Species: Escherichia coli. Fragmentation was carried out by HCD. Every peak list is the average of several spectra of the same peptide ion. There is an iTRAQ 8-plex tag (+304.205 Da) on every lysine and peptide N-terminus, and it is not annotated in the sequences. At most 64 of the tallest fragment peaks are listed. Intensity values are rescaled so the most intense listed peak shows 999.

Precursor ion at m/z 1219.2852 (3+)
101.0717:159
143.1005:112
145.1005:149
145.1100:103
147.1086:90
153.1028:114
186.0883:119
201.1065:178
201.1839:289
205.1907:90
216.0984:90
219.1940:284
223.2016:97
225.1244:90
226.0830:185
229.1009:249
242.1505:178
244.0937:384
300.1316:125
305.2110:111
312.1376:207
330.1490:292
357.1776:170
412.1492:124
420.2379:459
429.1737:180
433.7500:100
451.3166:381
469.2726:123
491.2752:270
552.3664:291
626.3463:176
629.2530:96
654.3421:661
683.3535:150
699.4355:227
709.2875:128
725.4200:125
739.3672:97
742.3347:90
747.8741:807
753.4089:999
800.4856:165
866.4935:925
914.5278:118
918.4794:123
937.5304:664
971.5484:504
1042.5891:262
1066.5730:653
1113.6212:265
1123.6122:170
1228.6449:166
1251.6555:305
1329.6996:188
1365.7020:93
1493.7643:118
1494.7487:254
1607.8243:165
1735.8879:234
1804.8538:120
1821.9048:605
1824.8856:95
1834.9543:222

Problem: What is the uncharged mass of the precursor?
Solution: With 1.00728 as the proton mass, (m/z − 1.00728) × 3 = 3654.834 Da.

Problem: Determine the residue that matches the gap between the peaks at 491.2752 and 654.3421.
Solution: Subtraction gives 163.0669, which matches the residue mass of tyrosine (Y) (163.0633).

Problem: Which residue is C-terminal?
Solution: K (lysine).

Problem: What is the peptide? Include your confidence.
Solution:
#1 DAYVLAEGQNELQVPMTYTDAAGNTFTK (confidence 99%)

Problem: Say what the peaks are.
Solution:
753.4089 b4
866.4935 b5
937.5304 b6
654.3421 b3
1066.5730 b7
1821.9048 y14
971.5484 y6
420.2379 b1
244.0937 int NE
451.3166 y1
1251.6555 b9
330.1490 int PMT
552.3664 y2
491.2752 b2
1113.6212 y8
1042.5891 y7
1494.7487 b11
229.1009 int PM
1735.8879 b13
699.4355 y3
1834.9543 b14
312.1376 int PMT-H2O
1329.6996 y10
226.0830 int NE-H2O
429.1737 int EGQN
201.1065 int PM-CO
242.1505 int LQ
626.3463 a3
357.1776 int NEL
1228.6449 y9
800.4856 y4
1607.8243 b12
101.0717 imm(Q)
709.2875 int PMTYTD
300.1316 int GQN
725.4200 a4
186.0883 int GQ
914.5278 y5
305.2110 tag ion
1365.7020 b10
216.0984 int NT

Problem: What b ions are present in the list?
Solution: b1, b2, b3, b4, b5, b6, b7, b9, b10, b11, b12, b13 and b14.

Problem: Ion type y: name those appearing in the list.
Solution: y1, y2, y3, y4, y5, y6, y7, y8, y9, y10 and y14.